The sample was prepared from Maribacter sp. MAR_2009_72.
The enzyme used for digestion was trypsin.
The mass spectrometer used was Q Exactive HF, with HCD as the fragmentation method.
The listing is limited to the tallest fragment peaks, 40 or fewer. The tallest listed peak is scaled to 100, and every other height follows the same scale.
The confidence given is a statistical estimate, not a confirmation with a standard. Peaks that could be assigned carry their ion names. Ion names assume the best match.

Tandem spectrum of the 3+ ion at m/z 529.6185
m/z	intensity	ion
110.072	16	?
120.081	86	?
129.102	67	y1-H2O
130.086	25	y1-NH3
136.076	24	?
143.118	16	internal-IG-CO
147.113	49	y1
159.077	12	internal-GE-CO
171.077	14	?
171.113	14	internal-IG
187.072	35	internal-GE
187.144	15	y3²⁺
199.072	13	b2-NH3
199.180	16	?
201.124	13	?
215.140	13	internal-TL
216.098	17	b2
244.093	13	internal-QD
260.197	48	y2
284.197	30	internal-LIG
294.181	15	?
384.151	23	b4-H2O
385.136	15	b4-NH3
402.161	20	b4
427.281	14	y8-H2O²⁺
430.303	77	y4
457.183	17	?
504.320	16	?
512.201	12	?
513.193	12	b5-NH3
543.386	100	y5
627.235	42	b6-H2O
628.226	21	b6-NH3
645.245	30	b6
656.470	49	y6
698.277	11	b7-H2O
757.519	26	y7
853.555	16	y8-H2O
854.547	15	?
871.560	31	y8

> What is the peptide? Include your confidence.
QSGEQDANTLIGILK - 99%